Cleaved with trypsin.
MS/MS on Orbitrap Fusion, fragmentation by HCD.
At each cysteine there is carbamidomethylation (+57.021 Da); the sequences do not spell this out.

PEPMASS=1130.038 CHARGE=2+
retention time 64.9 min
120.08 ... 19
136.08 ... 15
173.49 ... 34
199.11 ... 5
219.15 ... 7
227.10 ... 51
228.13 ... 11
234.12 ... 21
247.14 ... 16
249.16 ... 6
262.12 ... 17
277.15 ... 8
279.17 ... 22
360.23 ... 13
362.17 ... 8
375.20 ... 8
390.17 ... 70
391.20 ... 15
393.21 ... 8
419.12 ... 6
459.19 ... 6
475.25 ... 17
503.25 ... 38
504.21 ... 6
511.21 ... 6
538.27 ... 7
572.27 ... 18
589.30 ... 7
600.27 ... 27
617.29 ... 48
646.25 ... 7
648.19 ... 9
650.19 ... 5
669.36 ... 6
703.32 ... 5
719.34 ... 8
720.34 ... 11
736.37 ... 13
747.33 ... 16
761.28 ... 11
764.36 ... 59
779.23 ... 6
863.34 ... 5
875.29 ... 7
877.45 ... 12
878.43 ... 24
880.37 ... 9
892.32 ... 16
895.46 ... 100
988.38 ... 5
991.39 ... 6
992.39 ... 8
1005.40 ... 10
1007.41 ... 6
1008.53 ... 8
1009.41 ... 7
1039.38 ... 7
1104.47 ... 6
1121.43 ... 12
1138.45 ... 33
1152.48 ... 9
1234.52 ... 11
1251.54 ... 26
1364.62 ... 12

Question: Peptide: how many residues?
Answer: Residue count: 18.

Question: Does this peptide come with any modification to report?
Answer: No, none to report.

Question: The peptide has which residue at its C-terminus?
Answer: That is leucine or isoleucine (L/I).

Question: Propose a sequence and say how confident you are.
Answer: VFIMDNCEELIPEYLNFI
Confidence: 0.98

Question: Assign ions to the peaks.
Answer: {"120.08": "F immonium", "136.08": "Y immonium", "219.15": "a2", "247.14": "b2", "279.17": "y2", "360.23": "b3", "375.20": "y3-H2O", "390.17": "int. PEY", "391.20": "int. YLN", "393.21": "y3", "419.12": "int. CEE", "503.25": "int. IPEY", "538.27": "int. YLNF", "617.29": "int. PEYLN", "669.36": "y5", "703.32": "b6-NH3", "720.34": "b6", "764.36": "int. PEYLNF", "863.34": "b7-NH3", "877.45": "y7-H2O", "878.43": "y7-NH3", "880.37": "b7", "895.46": "y7", "1008.53": "y8", "1009.41": "b8", "1121.43": "b9-NH3", "1138.45": "b9", "1234.52": "b10-NH3", "1251.54": "b10", "1364.62": "b11"}

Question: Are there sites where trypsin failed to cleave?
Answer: Zero.

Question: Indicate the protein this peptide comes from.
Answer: Heat shock protein HSP 90-alpha (HSP90AA1, P07900), residues 368 to 385.

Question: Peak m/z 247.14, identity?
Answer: What appears at m/z 247.14 is b2, namely the first 2 residues (VF), charge 1+.